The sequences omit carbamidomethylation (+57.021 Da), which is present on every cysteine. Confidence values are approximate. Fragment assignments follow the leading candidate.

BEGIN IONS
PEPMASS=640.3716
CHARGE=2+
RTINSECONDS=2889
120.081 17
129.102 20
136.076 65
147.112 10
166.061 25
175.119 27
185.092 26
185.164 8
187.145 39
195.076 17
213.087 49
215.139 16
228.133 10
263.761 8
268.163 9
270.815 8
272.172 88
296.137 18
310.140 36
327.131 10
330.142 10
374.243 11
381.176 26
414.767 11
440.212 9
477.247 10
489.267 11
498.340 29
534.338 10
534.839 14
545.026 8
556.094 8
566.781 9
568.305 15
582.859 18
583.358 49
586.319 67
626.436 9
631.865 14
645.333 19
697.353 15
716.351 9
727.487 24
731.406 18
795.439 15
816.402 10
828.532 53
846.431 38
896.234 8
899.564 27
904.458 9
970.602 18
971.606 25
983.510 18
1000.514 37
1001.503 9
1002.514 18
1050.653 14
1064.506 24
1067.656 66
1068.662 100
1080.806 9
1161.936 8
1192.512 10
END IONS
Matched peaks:
  175.119 y_1
  185.092 a_2
  195.076 b_2-H2O
  213.087 b_2
  310.140 b_3
  381.176 b_4
  414.767 y_7^2
  498.340 y_4
  534.338 y_10^2
  582.859 y_11^2
  626.436 y_5
  631.865 precursor-NH3^2
  727.487 y_6
  828.532 y_7
  899.564 y_8
  970.602 y_9
  1067.656 y_10
Likeliest peptide: [+27.9949]-SPPAATTKPLLR, probability 80%; S[+27.9949]PPAATTKPLLR, probability 10%
Localization is not certain.
From protein: Membrane progesterone receptor epsilon (Paqr9, Q6TCG2)

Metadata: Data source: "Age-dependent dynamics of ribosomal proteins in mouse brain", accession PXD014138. Source organism: Mus musculus. Sample conditions: strain: CD-1 IGS. Enzymatic digestion was performed using trypsin. Recorded on Orbitrap Fusion.